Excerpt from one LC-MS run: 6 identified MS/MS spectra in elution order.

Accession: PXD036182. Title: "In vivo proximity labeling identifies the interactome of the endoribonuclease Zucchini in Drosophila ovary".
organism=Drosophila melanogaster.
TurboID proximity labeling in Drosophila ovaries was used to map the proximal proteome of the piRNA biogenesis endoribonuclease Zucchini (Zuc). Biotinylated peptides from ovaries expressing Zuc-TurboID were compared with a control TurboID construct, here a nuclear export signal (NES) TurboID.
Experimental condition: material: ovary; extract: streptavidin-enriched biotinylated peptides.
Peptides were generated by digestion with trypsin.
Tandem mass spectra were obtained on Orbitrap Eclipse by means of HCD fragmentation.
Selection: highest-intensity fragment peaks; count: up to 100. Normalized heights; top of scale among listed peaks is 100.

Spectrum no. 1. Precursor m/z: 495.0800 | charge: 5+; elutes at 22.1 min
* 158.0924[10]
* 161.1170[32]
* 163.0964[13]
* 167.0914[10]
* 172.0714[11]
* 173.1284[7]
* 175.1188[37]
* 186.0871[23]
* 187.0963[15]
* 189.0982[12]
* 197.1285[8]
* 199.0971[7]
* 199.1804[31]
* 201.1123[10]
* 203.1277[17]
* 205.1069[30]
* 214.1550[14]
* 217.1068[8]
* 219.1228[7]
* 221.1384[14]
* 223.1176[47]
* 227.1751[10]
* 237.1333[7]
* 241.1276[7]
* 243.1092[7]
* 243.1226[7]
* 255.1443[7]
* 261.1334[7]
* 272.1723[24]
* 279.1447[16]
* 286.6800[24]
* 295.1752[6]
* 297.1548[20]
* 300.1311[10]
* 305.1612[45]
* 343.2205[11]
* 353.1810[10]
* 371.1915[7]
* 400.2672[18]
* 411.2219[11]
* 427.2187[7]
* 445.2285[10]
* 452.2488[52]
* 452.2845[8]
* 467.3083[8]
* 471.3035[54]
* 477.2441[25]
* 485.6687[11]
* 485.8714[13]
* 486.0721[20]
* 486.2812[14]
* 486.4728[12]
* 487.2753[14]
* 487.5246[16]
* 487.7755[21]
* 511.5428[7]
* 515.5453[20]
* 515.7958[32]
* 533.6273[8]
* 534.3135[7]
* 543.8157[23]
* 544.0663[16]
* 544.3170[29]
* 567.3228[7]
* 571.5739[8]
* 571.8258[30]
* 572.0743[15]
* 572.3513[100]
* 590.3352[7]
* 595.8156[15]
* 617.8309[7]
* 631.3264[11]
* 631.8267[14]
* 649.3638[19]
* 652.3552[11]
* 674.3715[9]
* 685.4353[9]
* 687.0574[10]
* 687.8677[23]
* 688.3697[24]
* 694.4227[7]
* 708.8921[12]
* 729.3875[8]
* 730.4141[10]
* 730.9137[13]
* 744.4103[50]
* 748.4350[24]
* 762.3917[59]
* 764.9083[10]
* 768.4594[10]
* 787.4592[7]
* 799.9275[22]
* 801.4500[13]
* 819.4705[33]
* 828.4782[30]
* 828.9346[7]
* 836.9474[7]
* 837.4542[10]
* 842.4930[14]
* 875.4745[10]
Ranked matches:
1. GGGQIIPTTRRC(cam)LYAAAITAKPR (90%)
Assignments: y1-NH3 (158.09); b3 (172.07); y1 (175.12); y2-NH3 (255.14); y2 (272.17); y5(2+) (286.68); b4 (300.13); y6(2+) (343.22); y3 (400.27); y4 (471.30); y5 (572.35); y17(3+) (649.36); y6 (685.44); y18(3+) (687.06)

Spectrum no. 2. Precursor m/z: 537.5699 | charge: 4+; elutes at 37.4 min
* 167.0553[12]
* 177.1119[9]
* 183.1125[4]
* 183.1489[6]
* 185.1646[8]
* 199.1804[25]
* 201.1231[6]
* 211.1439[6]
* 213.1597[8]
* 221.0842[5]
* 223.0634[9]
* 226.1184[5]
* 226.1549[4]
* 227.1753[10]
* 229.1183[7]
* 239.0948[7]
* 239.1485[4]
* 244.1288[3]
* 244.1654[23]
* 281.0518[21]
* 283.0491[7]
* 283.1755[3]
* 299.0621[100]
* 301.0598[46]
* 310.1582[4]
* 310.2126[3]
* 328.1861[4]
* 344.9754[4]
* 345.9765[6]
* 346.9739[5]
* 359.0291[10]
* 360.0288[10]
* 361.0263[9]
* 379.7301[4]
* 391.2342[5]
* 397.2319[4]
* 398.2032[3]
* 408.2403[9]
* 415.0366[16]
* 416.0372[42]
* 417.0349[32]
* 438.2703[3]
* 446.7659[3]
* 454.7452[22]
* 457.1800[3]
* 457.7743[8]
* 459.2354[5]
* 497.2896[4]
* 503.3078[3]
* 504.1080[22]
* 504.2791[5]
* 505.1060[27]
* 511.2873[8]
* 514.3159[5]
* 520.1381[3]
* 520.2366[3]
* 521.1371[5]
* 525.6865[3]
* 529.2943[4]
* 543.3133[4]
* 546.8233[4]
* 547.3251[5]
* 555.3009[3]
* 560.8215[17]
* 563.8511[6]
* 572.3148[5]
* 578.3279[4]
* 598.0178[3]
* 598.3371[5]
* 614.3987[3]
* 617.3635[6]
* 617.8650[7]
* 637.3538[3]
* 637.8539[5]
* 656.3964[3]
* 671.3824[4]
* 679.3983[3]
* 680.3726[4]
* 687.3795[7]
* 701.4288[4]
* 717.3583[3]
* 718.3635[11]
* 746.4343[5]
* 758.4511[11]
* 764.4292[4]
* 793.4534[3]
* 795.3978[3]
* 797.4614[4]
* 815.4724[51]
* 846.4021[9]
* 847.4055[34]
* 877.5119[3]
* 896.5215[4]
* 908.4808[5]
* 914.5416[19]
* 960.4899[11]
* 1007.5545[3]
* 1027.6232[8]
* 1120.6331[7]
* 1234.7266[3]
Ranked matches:
1. LDKSVIHDIVLVGGSTRIPK (99%)
Assignments: a2 (201.12); y2-H2O (226.15); b2 (229.12); y2 (244.17); DIV internal (328.19); y7(2+) (379.73); b7(2+) (397.23); y8(2+) (408.24); b8(2+) (454.75); y9(2+) (457.77); b9(2+) (511.29); y10(2+) (514.32); b5 (543.31); b10(2+) (560.82); y11(2+) (563.85); y5 (614.40); b11(2+) (617.36); b11(2+)+i (617.87); b6 (656.40); y6 (701.43); y14(2+) (746.43); y7 (758.45); b7 (793.45); y8-H2O (797.46); y8 (815.47); b8 (908.48); y9 (914.54); y10 (1027.62); b10 (1120.63)

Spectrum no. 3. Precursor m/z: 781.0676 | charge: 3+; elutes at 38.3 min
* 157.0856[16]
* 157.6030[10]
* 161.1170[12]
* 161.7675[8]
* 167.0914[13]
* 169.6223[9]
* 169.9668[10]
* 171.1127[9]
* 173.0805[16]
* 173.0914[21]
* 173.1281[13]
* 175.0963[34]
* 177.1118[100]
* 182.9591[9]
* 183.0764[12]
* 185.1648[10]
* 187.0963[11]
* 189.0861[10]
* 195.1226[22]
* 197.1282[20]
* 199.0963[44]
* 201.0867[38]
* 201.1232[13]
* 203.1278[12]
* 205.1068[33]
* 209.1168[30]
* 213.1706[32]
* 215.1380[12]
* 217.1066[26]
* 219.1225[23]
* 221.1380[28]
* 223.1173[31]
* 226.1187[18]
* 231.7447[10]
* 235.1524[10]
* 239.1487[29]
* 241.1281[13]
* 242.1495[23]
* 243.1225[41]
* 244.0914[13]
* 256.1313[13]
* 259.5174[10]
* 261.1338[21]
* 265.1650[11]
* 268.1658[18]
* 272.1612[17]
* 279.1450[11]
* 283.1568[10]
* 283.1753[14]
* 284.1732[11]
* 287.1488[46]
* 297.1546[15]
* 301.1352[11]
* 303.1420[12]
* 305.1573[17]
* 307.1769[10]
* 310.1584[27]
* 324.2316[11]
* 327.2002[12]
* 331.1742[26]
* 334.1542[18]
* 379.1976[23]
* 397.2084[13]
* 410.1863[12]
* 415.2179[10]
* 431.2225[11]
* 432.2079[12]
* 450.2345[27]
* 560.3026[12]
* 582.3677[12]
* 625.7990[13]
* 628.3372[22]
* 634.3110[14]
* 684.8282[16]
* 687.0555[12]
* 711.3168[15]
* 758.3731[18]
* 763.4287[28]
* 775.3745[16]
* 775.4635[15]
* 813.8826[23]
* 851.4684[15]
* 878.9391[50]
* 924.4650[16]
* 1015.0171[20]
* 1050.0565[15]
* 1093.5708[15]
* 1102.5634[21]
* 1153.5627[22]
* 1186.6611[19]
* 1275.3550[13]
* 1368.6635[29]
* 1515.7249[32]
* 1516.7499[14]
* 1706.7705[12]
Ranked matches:
1. EAITAVLQFTNTQQQQQQHK (90%)
Assignments: a2 (173.09); b2-H2O (183.08); b2 (201.09); y2 (284.17); b4-H2O (397.21); b4 (415.22); y10-NH3(2+) (625.80); y10(2+) (634.31); y11(2+) (684.83); y12(2+) (758.37); y13-NH3(2+) (813.88); y14(2+) (878.94); y7 (924.47); y9 (1153.56); y11 (1368.66); y12 (1515.72)

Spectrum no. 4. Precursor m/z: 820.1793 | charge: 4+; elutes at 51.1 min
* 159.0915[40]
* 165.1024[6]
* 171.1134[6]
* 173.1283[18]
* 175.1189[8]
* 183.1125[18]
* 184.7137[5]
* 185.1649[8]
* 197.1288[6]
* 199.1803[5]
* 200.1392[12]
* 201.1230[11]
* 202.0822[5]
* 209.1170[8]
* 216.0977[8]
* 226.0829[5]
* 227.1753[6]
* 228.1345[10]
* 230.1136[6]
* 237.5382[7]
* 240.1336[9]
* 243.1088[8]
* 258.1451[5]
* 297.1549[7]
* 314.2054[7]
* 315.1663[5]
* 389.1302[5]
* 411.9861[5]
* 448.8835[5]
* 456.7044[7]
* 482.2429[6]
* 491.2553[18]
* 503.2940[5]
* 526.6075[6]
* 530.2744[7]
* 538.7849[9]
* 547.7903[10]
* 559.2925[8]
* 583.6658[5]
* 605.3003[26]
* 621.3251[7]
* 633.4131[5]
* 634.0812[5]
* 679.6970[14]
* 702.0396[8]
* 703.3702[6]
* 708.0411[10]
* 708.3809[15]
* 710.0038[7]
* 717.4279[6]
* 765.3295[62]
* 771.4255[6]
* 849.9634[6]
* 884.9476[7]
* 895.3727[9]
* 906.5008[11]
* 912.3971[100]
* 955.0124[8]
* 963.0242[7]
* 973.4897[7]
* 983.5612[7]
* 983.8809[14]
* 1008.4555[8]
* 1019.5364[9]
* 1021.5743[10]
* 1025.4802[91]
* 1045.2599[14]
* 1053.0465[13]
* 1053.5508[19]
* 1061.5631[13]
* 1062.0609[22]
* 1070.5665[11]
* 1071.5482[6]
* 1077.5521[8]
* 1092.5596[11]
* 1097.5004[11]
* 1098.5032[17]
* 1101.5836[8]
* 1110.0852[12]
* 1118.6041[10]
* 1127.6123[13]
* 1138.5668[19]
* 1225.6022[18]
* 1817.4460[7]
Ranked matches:
1. QKVHC(cam)LNTLFSKLQINQSIIFC(cam)NSTQR (90%)
Assignments: b4(3+) (165.10); SI-CO internal (173.13); y1 (175.12); SI-H2O internal (183.11); II-CO internal (199.18); LN-CO internal (200.14); SI internal (201.12); NS internal (202.08); NT internal (216.10); II internal (227.18); LN internal (228.13); TQ internal (230.11); b2-NH3 (240.13); NQ internal (243.11); SII internal (314.21); y7(2+) (456.70); b8-H2O(2+) (482.24); y4 (491.26); b9-H2O(2+) (538.78); b9(2+) (547.79); y5 (605.30); b10(2+) (621.33); y17(3+) (679.70); y6 (765.33); y7-NH3 (895.37); y7 (912.40); b16(2+) (963.02); y8-NH3 (1008.46); y8 (1025.48); b18-H2O(2+) (1061.56); b18-NH3(2+) (1062.06); b18(2+) (1070.57); b9-NH3 (1077.55); y18(2+) (1092.56); b19-NH3(2+) (1118.60); y9 (1138.57); y10 (1225.60)

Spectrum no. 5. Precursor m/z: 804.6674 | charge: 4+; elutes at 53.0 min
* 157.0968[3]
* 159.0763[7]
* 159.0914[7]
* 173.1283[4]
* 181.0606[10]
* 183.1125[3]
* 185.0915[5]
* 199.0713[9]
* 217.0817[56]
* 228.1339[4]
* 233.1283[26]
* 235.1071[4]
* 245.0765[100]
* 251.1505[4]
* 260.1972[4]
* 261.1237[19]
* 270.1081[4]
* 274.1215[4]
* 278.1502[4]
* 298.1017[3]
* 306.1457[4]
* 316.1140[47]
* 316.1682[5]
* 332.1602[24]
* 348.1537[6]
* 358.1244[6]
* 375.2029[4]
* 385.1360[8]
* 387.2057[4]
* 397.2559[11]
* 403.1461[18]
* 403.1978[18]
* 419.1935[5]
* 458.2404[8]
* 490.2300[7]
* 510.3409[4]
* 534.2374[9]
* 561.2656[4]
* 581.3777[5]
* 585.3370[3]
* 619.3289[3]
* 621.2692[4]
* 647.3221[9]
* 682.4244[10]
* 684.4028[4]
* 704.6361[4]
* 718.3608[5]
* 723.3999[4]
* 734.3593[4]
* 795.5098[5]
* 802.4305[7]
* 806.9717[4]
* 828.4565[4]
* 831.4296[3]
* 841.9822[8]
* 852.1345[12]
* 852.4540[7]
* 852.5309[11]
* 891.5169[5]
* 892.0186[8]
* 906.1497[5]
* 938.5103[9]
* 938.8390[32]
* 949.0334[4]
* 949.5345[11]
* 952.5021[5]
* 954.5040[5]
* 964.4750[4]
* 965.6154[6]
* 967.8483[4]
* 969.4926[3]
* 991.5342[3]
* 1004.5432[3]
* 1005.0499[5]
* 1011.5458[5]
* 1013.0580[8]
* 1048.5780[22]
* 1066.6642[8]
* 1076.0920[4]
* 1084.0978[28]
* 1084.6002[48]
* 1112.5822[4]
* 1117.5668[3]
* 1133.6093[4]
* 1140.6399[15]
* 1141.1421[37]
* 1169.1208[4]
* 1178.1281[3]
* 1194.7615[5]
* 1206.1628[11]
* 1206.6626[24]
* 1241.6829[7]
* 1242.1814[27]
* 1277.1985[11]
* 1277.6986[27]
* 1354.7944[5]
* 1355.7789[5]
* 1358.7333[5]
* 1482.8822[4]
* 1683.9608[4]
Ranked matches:
1. DEASPYAAMLAAQDVAEKC(cam)KTLGITALHIK (99%)
Assignments: SP-CO internal (157.10); AS internal (159.08); SP internal (185.09); a2 (217.08); PY-CO internal (233.13); YA internal (235.11); b2 (245.08); LH internal (251.15); y2 (260.20); PY internal (261.12); AAM internal (274.12); b3-H2O (298.10); YAA internal (306.15); b3 (316.11); AML internal (316.17); PYA internal (332.16); SPY internal (348.15); b4-H2O (385.14); AAML internal (387.21); y3 (397.26); b4 (403.15); PYAA internal (403.20); ASPY internal (419.19); y4 (510.34); PYAAM internal (534.24); y5 (581.38); PYAAML internal (647.32); y6 (682.42); y7 (795.51); y15(2+) (841.98); y8 (852.53); y16(2+) (891.52); y16(2+)+i (892.02); y25(3+) (906.15); y26(3+) (938.51); y17(2+) (949.03); y9 (965.62); y18-NH3(2+) (1004.54); y18-NH3(2+)+i (1005.05); y18(2+) (1013.06); y19(2+) (1048.58); y10 (1066.66); y20(2+) (1084.10); y20(2+)+i (1084.60); y21(2+) (1140.64); y21(2+)+i (1141.14); y11 (1194.76); y22(2+) (1206.16); y22(2+)+i (1206.66); y23(2+) (1241.68); y24(2+) (1277.20); y24(2+)+i (1277.70); y12 (1354.79); y25(2+) (1358.73); y13 (1482.88)

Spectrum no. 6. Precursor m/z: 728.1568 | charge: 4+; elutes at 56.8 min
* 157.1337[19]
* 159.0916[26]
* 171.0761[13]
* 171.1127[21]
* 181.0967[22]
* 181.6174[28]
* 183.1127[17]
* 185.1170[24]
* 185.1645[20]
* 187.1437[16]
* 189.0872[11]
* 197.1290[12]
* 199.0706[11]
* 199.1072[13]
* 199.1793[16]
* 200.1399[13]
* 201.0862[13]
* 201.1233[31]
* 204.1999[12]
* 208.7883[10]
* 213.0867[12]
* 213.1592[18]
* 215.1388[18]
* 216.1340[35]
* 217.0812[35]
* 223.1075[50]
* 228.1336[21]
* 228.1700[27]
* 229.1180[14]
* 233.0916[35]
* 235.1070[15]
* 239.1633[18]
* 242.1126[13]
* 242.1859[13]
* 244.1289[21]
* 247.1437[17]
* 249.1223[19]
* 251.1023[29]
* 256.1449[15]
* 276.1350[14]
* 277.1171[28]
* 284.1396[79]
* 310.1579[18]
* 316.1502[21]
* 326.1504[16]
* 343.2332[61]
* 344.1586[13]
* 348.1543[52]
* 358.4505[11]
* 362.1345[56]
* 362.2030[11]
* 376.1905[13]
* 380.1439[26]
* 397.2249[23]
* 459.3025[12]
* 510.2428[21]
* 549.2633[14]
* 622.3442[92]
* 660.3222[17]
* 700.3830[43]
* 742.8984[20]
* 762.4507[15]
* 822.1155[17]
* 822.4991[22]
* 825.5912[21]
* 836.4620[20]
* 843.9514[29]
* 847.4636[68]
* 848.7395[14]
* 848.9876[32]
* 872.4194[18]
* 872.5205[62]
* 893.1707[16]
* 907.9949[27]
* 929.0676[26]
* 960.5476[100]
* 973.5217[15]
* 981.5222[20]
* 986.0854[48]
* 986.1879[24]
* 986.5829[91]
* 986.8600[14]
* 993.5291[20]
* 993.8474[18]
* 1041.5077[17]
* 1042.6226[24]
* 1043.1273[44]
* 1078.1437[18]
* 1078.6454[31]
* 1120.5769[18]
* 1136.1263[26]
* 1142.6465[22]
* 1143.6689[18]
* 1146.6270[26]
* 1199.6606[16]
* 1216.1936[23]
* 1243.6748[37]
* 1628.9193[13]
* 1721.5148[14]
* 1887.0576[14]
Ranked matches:
1. YSEVFEAINITTTEKC(cam)VVKILKPVK (90%)
Assignments: a2 (223.11); y2-H2O (228.17); b2-H2O (233.09); b2 (251.10); y3 (343.23); b3-H2O (362.13); b3 (380.14); y7 (825.59); y15(2+) (872.52); y16(2+) (929.07); y17(2+) (986.09); y17(2+)+i (986.58); y18(2+) (1042.62); y18(2+)+i (1043.13); y19(2+) (1078.14); y19(2+)+i (1078.65); y21(2+) (1216.19)
Likely interfering peptide: VLPWIYANVVGPK (2+), giving b2 (213.16); y8 (847.46); y9 (960.55); y10 (1146.63); y11 (1243.67)